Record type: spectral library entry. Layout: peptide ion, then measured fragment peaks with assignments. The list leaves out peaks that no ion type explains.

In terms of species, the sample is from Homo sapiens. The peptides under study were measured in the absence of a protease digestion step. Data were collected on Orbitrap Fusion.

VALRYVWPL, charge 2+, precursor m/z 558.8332
86.097; 7 immonium L/I | 132.103; 1 y1 | 136.077; 4 immonium Y | 143.119; 2 a2 | 159.093; 5 immonium W | 171.114; 2 b2 | 229.158; 49 y2 | 415.239; 10 y3 |
423.274; 2 b4-NH3 | 440.303; 7 b4 | 575.373; 6 a5 | 586.338; 2 b5-NH3 | 603.370; 5 b5 | 674.443; 12 a6 | 702.439; 27 b6 | 860.525; 25 a7 |
888.522; 100 b7 | 946.563; 5 y7 | 985.575; 15 b8 | 1017.601; 3 y8 | 1116.672; 57 precursor
Probability: 99%

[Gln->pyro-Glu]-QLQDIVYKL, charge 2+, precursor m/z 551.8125
84.045; 20 a1 | 84.081; 25 immonium K-NH3 | 86.097; 100 immonium L/I | 132.103; 44 y1 | 136.076; 31 immonium Y | 197.129; 26 a2 | 260.199; 33 y2 | 353.184; 29 b3 |
423.262; 27 y3 | 468.212; 59 b4 | 522.332; 48 y4 | 581.299; 52 b5 | 680.367; 46 b6 | 843.429; 25 b7
Probability: 99%